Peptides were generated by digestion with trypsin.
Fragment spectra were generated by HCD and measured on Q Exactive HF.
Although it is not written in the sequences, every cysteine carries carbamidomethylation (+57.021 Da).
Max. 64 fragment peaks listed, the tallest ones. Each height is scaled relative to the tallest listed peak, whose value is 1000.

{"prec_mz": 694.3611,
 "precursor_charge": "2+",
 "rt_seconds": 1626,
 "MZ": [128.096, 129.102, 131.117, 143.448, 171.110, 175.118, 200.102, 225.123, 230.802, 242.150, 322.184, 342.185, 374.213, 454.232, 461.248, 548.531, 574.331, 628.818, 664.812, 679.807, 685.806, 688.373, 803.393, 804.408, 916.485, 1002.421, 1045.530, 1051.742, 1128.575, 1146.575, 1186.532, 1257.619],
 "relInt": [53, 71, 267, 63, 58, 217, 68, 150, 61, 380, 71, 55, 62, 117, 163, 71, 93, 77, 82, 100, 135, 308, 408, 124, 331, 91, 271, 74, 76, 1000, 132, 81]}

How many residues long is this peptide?
The peptide has 12 residues.

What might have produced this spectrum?
LQTEIDNLSAQR
Confidence: 0.99
Close rivals: none

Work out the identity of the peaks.
175.118 (y1); 374.213 (y3); 461.248 (y4); 574.331 (y5); 688.373 (y6); 803.393 (y7); 916.485 (y8); 1045.530 (y9); 1146.575 (y10); 242.150 (b2); 1128.575 (y10-18); 1257.619 (y11-17); 628.818 (y11-18^2); 225.123 (b2-17); 454.232 (b4-18); 200.102 (int(AQ))

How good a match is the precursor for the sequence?
theoretical_mz=694.3624; error=-1.9 ppm.

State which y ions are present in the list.
y1, y3, y4, y5, y6, y7, y8, y9 and y10.

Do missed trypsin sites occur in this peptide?
None present.

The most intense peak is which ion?
The peak at m/z 1146.575 is assigned to y10, which represents the last 10 residues (TEIDNLSAQR), charge 1+.